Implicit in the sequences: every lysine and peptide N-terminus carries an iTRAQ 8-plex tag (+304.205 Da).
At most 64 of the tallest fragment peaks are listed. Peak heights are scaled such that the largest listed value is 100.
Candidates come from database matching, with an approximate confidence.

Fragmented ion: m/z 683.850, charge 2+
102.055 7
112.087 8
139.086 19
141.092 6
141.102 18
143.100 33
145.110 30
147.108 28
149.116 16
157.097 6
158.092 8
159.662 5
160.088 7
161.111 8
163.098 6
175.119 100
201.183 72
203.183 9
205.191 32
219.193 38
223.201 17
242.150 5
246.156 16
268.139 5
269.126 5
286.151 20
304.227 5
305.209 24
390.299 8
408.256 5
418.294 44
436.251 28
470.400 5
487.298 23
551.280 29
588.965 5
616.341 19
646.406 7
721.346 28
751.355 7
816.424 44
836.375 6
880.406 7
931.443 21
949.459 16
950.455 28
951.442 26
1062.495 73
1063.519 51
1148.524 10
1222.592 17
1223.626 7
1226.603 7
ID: MDAEEALQR
Chance of being right: 0.99
Modifications: only the fixed ones
Calculated mass: 1365.6865 Da
Explained intensity: 33%
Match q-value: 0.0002
Protein's organism: Acanthochromis polyacanthus
Observed mass: 1365.685 Da
Fragment annotation:
E immonium	102.055
R-NH3 immonium	112.087
y(1)-NH3	158.092
y(1)	175.119
y(2)-NH3	286.151
a(1)	408.256
b(1)	436.251
y(4)	487.298
b(2)	551.280
y(5)	616.341
b(4)	751.355
y(7)	816.424
b(5)	880.406
y(8)	931.443
b(6)	951.442

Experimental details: The sample was obtained from Acanthochromis polyacanthus. Conditions of this sample: material: whole brain; time: juvenile, 5 weeks old; extract: protein, tryptic peptides, SCX fractionated; mixed channels: control and elevated CO2 (short-term, long-term, inter-generational) for sensitive and tolerant parental phenotypes. Peptides were generated by digestion with trypsin. Run on Q Exactive HF.